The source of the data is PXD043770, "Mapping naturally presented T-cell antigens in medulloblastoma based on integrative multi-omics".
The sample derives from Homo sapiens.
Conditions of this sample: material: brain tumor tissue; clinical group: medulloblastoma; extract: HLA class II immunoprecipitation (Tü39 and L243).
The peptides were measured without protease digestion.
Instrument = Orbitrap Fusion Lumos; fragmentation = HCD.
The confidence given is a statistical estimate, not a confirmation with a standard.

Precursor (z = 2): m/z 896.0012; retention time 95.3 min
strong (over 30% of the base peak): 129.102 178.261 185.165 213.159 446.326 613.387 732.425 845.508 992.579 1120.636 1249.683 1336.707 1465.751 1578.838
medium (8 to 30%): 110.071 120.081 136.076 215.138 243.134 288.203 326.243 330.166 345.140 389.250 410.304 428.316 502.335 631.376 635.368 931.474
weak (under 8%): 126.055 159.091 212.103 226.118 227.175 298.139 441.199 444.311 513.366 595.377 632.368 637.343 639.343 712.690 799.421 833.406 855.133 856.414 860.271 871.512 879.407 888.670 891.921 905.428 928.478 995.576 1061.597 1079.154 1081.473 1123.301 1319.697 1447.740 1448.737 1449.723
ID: VLLESEQFLTELTRL
Certainty: confident
Modified residues: none; Calculated mass: 1789.9826 Da; Precursor mass error: +2.9 ppm; Backbone bonds with an ion: 12 of 14; Source protein: Signal recognition particle 14 kDa protein (SRP14, P37108); Measured neutral mass: 1789.988 Da; Stretches of unproven order: V1-L2, R14-L15
Assignments:
m/z 120.08: immonium F
m/z 185.17: a(2)
m/z 213.16: b(2)
m/z 215.14: internal LT
m/z 227.18: internal LL
m/z 243.13: internal LE
m/z 288.20: y(2)
m/z 326.24: b(3)
m/z 330.17: internal LES
m/z 345.14: internal SEQ
m/z 389.25: y(3)
m/z 502.34: y(4)
m/z 631.38: y(5)
m/z 732.43: y(6)
m/z 799.42: b(7)
m/z 845.51: y(7)
m/z 928.48: b(8)-H2O
m/z 992.58: y(8)
m/z 1120.64: y(9)
m/z 1249.68: y(10)
m/z 1336.71: y(11)
m/z 1447.74: y(12)-H2O
m/z 1448.74: y(12)-NH3
m/z 1465.75: y(12)
m/z 1578.84: y(13)